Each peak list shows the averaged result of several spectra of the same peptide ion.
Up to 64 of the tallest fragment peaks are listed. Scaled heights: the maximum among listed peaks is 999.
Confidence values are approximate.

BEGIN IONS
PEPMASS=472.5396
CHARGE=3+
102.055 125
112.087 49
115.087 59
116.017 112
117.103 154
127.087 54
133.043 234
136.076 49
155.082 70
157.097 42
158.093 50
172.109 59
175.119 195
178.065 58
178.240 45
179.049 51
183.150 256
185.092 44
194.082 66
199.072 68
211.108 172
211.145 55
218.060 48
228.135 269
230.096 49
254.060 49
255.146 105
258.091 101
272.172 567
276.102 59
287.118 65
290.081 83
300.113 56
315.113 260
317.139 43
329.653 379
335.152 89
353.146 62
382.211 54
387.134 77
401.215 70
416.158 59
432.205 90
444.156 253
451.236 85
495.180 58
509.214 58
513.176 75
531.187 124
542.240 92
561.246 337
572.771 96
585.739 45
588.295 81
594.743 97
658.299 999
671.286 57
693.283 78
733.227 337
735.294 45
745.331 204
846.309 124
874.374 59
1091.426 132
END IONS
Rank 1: VQPGC[+57.0215]ESPC[+57.0215]EPR [99%]
Modifications: carbamidomethylation on C5 and carbamidomethylation on C9
Formula: C56H90N18O21S2
Calculated mass: 1414.5969 Da
Bond coverage: 10 of 11
Species: Homo sapiens
Order taken from the database: V1-Q2
Peak annotations: 102.055 imm. E | 112.087 imm. R-NH3 | 127.087 int PG-CO | 133.043 imm. C(cam) | 155.082 int PG | 157.097 int SP-CO | 158.093 y1-NH3 | 175.119 y1 | 185.092 int SP | 211.108 b2-NH3 | 218.060 int GC[+57.0215] | 228.135 b2 | 230.096 int PC[+57.0215]-CO | 255.146 y2-NH3 | 258.091 int PC[+57.0215] | 272.172 y2 | 290.081 int C[+57.0215]E | 315.113 int PGC[+57.0215] | 329.653 y5^2 | 382.211 b4 | 387.134 int PC[+57.0215]E | 401.215 y3 | 444.156 int PGC[+57.0215]E | 531.187 int PGC[+57.0215]ES | 542.240 b5 | 561.246 y4 | 585.739 y10-H2O^2 | 594.743 y10^2 | 658.299 y5 | 671.286 b6 | 745.331 y6 | 874.374 y7 | 1091.426 y9

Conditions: Organism(s): Homo sapiens. Dissociation method: HCD.